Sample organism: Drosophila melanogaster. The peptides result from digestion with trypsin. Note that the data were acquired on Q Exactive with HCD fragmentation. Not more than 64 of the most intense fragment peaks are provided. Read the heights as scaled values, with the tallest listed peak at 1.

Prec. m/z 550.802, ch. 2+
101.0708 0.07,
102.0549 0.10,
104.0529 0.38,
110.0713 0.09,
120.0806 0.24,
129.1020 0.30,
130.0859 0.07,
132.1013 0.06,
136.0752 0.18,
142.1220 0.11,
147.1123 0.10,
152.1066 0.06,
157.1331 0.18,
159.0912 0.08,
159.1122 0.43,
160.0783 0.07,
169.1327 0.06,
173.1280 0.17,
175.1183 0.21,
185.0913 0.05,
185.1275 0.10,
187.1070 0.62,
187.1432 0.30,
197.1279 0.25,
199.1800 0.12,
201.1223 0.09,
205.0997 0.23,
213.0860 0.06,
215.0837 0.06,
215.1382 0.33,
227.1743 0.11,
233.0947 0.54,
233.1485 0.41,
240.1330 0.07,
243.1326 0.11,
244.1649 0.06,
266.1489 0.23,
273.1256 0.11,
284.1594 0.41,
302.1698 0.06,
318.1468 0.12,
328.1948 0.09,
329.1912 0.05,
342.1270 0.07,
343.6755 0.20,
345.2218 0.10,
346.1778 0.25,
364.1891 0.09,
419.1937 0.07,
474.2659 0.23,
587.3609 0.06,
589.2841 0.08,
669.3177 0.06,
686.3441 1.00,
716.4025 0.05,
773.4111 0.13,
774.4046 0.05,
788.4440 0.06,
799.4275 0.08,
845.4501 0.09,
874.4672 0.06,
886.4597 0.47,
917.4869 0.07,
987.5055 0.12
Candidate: LTSLPDELGR (99%)
Mods: none; Chemical formula: C47H81N13O17; Calculated monoisotopic mass: 1099.5873 Da; Explained intensity: 37%; From protein: Leucine-rich repeat and calponin homology domain-containing protein (Lrch, Q960C5); Position in protein: 179-188; Residues the ladder does not order: P5-D6, L8-G9
Annotated peaks:
101.0708 0.07 "?",
102.0549 0.10 "imm. E",
104.0529 0.38 "?",
110.0713 0.09 "?",
120.0806 0.24 "?",
129.1020 0.30 "?",
130.0859 0.07 "?",
132.1013 0.06 "?",
136.0752 0.18 "?",
142.1220 0.11 "?",
147.1123 0.10 "?",
152.1066 0.06 "?",
157.1331 0.18 "?",
159.0912 0.08 "?",
159.1122 0.43 "?",
160.0783 0.07 "?",
169.1327 0.06 "?",
173.1280 0.17 "?",
175.1183 0.21 "y1",
185.0913 0.05 "?",
185.1275 0.10 "?",
187.1070 0.62 "?",
187.1432 0.30 "a2",
197.1279 0.25 "b2-H2O",
199.1800 0.12 "?",
201.1223 0.09 "?",
205.0997 0.23 "?",
213.0860 0.06 "?",
215.0837 0.06 "?",
215.1382 0.33 "b2",
227.1743 0.11 "?",
233.0947 0.54 "?",
233.1485 0.41 "?",
240.1330 0.07 "?",
243.1326 0.11 "?",
244.1649 0.06 "?",
266.1489 0.23 "?",
273.1256 0.11 "?",
284.1594 0.41 "b3-H2O",
302.1698 0.06 "b3",
318.1468 0.12 "?",
328.1948 0.09 "y3-NH3",
329.1912 0.05 "?",
342.1270 0.07 "int PDE",
343.6755 0.20 "y6²⁺",
345.2218 0.10 "y3",
346.1778 0.25 "?",
364.1891 0.09 "?",
419.1937 0.07 "?",
474.2659 0.23 "y4",
587.3609 0.06 "?",
589.2841 0.08 "?",
669.3177 0.06 "y6-NH3",
686.3441 1.00 "y6",
716.4025 0.05 "?",
773.4111 0.13 "?",
774.4046 0.05 "?",
788.4440 0.06 "?",
799.4275 0.08 "y7",
845.4501 0.09 "?",
874.4672 0.06 "?",
886.4597 0.47 "y8",
917.4869 0.07 "?",
987.5055 0.12 "y9"